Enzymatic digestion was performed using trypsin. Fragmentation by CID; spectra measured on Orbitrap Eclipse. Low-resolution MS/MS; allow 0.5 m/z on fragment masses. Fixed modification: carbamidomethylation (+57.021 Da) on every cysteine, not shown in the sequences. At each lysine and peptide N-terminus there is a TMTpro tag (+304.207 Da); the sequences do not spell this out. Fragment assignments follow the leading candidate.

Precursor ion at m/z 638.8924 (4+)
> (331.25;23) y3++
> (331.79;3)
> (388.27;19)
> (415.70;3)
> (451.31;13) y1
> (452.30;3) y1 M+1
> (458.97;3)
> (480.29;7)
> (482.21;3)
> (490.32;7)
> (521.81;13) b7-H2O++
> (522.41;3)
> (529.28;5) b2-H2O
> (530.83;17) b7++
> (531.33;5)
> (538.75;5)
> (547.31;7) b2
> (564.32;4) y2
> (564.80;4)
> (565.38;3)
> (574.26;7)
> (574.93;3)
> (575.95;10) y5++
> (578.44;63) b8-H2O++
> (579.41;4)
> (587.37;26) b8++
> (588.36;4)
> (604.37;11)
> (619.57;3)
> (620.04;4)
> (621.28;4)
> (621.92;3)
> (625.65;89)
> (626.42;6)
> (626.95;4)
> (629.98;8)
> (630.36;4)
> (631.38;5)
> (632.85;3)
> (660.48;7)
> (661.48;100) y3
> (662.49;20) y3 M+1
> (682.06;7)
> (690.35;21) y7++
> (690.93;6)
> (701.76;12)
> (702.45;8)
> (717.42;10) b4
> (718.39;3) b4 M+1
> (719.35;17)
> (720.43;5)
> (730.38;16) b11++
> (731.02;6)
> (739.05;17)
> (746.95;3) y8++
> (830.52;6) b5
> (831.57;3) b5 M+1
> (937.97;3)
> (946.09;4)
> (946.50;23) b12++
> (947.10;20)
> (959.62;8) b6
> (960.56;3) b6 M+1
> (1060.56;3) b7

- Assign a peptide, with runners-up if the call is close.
  ELAVLETLDNGKPIK
Reliability: secure

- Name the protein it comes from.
  Aldehyde dehydrogenase family protein (J4032_04805, A0ABY3WK07), residues 104 to 118; number of other genes with the same peptide: 1.

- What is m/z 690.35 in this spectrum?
  The peak at m/z 690.35 is y7++: the last 7 residues (DNGKPIK), charge 2+.